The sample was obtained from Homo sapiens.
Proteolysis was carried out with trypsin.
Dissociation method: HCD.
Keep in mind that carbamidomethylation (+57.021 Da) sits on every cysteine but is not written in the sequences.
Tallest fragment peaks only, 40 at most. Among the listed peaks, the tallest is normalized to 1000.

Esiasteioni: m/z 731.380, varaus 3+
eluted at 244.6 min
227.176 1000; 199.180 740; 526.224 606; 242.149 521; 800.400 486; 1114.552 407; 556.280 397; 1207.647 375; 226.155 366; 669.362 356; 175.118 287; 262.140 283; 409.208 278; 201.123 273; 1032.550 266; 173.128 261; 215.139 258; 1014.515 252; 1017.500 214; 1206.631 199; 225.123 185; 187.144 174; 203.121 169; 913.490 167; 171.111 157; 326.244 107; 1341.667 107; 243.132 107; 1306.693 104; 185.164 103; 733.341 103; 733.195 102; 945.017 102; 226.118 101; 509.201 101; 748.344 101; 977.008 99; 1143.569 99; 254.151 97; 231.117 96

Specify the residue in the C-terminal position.
K (lysine).

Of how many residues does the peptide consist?
The peptide is 20 residues long.

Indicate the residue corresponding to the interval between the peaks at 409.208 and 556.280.
Peak-to-peak difference 147.072; matches phenylalanine (F), residue mass 147.068.

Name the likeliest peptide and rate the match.
LLVPANGADPTETLMLFFDK (confidence 99%)

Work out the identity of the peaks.
227.176 b2, 199.180 a2, 526.224 internal-PANGAD, 800.400 y6, 556.280 y4, 669.362 y5, 262.140 y2, 409.208 y3, 215.139 internal-TL, 187.144 internal-TL-28, 913.490 y7, 326.244 b3, 1341.667 y11, 1143.569 y9

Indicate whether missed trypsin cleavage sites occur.
Zero missed sites.

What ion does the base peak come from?
The ion b2 accounts for m/z 227.176: the first 2 residues (LL), charge 1+.

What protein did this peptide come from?
Tumor necrosis factor receptor superfamily member 10A (TNFRSF10A, O00220), residues 351 to 370.

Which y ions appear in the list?
y2, y3, y4, y5, y6, y7, y9 and y11.